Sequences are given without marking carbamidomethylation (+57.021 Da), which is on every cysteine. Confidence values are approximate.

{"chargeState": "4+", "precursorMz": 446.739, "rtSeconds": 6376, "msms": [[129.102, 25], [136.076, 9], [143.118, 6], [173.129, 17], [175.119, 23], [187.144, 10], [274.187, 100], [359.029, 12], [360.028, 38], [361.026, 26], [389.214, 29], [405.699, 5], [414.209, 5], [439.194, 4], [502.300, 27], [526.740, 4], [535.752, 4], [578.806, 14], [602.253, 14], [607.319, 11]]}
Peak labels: 136.076 Y immonium; 175.119 y1; 274.187 y2; 389.214 y3; 439.194 b4; 502.300 y4; 526.740 b9-H2O++; 535.752 b9++; 602.253 b5
Plausible peptides:
* VSHDYPDKQVLLDVR: 99%
PTMs: none | Elemental formula: C79H126N22O25 | Monoisotopic mass: 1782.9264 Da | Share of listed intensity explained: 56% | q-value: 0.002 | Precursor neutral mass: 1782.927 Da | Order taken from the database: V1-D4, P6-Q9, V10-L11

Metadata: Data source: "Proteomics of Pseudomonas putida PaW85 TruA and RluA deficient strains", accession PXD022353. The biological source of the sample is Pseudomonas putida KT2440. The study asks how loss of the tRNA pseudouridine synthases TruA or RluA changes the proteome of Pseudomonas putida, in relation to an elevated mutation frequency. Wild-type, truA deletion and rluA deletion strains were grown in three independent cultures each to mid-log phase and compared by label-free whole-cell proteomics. The protease used was trypsin. Measurements were performed with LTQ Orbitrap XL as the instrument.